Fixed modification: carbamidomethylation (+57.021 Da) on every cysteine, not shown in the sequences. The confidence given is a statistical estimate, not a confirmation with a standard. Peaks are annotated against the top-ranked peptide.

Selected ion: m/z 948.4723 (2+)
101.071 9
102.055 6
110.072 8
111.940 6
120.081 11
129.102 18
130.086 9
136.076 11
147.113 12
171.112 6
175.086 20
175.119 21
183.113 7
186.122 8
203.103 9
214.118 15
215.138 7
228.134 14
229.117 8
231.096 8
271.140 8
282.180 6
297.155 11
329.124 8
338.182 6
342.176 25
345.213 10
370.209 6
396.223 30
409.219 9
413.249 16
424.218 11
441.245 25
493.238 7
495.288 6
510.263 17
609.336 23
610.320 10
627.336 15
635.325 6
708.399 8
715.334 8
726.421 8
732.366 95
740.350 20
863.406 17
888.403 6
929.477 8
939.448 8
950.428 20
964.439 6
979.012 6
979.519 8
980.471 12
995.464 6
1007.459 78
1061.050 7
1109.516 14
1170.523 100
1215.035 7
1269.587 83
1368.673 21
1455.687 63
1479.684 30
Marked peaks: 175.119: y1, 338.182: y2, 409.219: y3, 732.366: y6, 863.406: y7, 1007.459: y9, 1170.523: y10, 1269.587: y11, 1455.687: y13, 228.134: b3, 342.176: b4, 441.245: b5, 726.421: b8, 715.334: y6-NH3, 424.218: b5-NH3, 510.263: b6-H2O, 609.336: b7-H2O, 610.320: b7-NH3, 708.399: b8-H2O, 929.477: b10-NH3, 101.071: a2, 413.249: a5, 186.122: int VN-CO, 214.118: int VN, 271.140: int GVN, 370.209: int GVNV, 102.055: imm. E, 136.076: imm. Y
Top candidate: AGVNVSVVYGSMPPEAYR
Posterior probability: 0.99
Other contenders: none
Chemical formula: C84H130N22O26S
Calculated mass: 1894.9247 Da
Precursor error: +2.8 ppm
Bonds covered: 11 of 17
Source protein: coproporphyrinogen oxidase (AXG93_1615s1590, A0A176VWI0)
Position in protein: 167-184
Precursor neutral mass: 1894.930 Da
Stretches of unproven order: A1-V3, S6-V7, G10-S11, P13-E15

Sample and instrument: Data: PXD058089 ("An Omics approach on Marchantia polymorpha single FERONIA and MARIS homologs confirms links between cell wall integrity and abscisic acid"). The specimen is from Marchantia polymorpha. The sample: run type: fraction series; material: thallus with rhizoids; pooled conditions: Tak-1, Tak-2, Mpfer-1, Mpmri-1; extract: strong cation exchange fractionation; fraction: SCX fraction 6. The proteins were cleaved with trypsin. Acquisition details: instrument Q Exactive Plus, fragmentation HCD.